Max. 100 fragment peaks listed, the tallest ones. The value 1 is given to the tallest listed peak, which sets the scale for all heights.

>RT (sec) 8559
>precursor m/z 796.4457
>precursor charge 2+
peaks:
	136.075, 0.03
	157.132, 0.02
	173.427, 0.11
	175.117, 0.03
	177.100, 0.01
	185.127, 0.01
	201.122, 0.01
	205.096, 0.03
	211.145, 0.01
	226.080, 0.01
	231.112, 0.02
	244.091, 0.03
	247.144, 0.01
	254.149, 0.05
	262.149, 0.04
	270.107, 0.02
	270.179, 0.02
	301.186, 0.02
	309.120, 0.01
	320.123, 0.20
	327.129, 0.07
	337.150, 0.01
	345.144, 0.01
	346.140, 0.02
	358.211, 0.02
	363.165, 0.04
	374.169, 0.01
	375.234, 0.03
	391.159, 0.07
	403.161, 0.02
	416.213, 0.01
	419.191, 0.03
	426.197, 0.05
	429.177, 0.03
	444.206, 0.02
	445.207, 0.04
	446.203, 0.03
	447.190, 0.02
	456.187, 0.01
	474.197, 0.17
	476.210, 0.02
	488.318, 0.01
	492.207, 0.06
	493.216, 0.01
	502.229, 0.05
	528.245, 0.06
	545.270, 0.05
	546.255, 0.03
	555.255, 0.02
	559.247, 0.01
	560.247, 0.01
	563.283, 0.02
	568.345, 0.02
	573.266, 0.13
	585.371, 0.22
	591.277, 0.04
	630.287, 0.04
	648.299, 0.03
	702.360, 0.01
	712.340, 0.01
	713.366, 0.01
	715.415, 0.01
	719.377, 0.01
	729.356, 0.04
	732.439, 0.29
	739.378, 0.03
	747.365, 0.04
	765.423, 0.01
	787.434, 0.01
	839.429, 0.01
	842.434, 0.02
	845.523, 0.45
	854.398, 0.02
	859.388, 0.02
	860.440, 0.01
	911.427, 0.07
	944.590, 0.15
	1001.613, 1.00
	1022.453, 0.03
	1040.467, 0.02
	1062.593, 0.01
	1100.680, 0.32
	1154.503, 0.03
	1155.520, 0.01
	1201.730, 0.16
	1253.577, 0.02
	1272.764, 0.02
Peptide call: FGDATVGVIFPILSR (0.99)
Mods: none
Mass error: -0.1 ppm
From protein: Coenzyme F420:L-glutamate ligase-like domain-containing protein (CLOSTASPAR_02676, C0D094)
Position in protein: 79-93
Marked peaks: y1 at 175.117, a2 at 177.100, int TV at 201.122, b2 at 205.096, int PI at 211.145, int GDA at 244.091, y2 at 262.149, int GVI at 270.179, b3 at 320.123, y3-NH3 at 358.211, a4 at 363.165, y3 at 375.234, b4 at 391.159, b5-H2O at 474.197, y4 at 488.318, b5 at 492.207, a6 at 563.283, y5-NH3 at 568.345, b6-H2O at 573.266, y5 at 585.371, b6 at 591.277, b7-H2O at 630.287, b7 at 648.299, y6-NH3 at 715.415, b8-H2O at 729.356, y6 at 732.439, b8 at 747.365, precursor-H2O++ at 787.434, b9-H2O at 842.434, y7 at 845.523, y8 at 944.590, y9 at 1001.613, y10 at 1100.680, y11 at 1201.730, y12 at 1272.764

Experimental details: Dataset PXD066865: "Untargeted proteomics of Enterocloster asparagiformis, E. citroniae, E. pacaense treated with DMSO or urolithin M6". Sample conditions: material: cell lysate; treatment: vehicle (DMSO); time: 4 h. The protease used was trypsin. The mass spectrometer used for acquisition was Orbitrap Fusion.